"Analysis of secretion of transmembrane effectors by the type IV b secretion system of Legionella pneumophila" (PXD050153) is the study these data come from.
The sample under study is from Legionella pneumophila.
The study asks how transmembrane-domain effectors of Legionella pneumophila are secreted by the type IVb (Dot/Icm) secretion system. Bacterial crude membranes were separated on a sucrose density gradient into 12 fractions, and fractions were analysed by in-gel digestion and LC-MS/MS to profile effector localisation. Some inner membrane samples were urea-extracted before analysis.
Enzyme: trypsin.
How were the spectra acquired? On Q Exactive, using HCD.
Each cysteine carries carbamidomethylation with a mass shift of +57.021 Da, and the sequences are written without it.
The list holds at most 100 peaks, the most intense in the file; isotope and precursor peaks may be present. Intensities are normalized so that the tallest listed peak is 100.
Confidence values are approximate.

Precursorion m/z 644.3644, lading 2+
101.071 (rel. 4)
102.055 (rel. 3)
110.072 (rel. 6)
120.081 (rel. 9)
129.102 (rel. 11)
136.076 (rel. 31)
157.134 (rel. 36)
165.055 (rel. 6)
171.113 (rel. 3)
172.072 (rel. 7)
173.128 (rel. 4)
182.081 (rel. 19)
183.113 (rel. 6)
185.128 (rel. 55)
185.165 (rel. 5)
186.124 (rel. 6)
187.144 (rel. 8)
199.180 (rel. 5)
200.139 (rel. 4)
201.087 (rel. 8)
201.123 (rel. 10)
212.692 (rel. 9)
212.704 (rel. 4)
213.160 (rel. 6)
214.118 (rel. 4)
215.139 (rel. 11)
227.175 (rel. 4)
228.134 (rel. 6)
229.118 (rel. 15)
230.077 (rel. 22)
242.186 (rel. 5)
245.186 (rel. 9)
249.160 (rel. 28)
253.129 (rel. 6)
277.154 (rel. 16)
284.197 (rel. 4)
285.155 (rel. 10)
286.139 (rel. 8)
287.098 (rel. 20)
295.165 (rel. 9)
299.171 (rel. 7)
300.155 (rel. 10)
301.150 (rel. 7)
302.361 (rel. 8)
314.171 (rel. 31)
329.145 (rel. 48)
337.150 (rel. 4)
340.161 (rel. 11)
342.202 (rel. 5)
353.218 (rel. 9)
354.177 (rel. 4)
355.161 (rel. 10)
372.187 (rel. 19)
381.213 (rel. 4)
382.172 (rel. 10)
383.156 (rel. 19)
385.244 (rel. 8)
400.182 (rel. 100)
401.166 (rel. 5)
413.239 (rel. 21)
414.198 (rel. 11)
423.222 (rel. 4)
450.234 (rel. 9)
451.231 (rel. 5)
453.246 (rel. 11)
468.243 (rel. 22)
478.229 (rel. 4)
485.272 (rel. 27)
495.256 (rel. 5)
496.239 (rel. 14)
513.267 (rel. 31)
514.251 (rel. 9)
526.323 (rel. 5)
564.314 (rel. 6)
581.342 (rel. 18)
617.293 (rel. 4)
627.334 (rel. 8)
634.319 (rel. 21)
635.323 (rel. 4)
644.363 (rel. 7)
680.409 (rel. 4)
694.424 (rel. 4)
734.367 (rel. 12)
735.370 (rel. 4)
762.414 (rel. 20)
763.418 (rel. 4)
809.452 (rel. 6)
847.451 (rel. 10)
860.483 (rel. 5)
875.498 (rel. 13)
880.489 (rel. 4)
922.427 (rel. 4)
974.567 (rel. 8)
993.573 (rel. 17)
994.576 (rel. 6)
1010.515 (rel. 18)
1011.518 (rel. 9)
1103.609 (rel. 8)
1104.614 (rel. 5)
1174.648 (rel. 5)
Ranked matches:
  IAEVIKPNQLY (highly likely)
Elemental formula: C60H98N14O17
Theoretical neutral mass: 1286.7234 Da
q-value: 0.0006
Source protein: Large ribosomal subunit protein uL1 (rplA, Q5ZYQ3)
Organism: Legionella pneumophila
Measured neutral mass: 1286.714 Da
Termini: one end was not made by the enzyme
Fragment ions: 101.071 imm Q, 102.055 imm E, 136.076 imm Y, 157.134 a2+, 182.081 y1+, 185.128 b2+, 277.154 y2-H2O+, 295.165 y2+, 300.155 internal AEV, 314.171 b3+, 340.161 internal PNQ, 342.202 internal EVI, 385.244 a4+, 413.239 b4+, 423.222 y3+, 453.246 internal PNQL, 526.323 b5+, 617.293 y5-NH3+, 634.319 y5+, 635.323 y5+ isotope, 762.414 y6+, 763.418 y6+ isotope, 875.498 y7+, 974.567 y8+, 993.573 b9+, 994.576 b9+ isotope, 1103.609 y9+, 1104.614 y9+ isotope, 1174.648 y10+